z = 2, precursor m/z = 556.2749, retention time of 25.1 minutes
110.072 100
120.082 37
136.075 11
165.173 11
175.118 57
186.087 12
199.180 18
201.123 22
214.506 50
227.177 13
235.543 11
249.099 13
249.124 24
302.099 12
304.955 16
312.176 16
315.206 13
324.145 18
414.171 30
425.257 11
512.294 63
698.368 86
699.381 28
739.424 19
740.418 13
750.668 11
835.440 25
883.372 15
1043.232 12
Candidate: FEHWSIHR
Certainty: 0.99
Runners-up: none found
Modifications: none | Chemical formula: C52H70N16O12 | Monoisotopic mass: 1110.5359 Da | Mass error: -0.6 ppm | Share of listed intensity explained: 64% | Bonds covered: 6 of 7 | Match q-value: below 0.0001 | From protein: ATP synthase subunit beta (atpD, P9WPU5) | Location: 126-133 | Organism: Mycobacterium tuberculosis | Measured neutral mass: 1110.535 Da
Peak labels: H immonium 110.072, F immonium 120.082, y1 175.118, internal SI 201.123, a2 249.124, y2 312.176, internal HW 324.145, b3 414.171, y3 425.257, y4 512.294, y5 698.368, y6 835.440

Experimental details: In terms of species, the sample is from Mycobacterium tuberculosis. Recorded for this sample: material: cells; medium: Middlebrook 7H9 with OADC; extract: whole-cell lysate, in-gel trypsin digest. Enzyme used for proteolysis: trypsin. The instrument in this experiment was Q Exactive.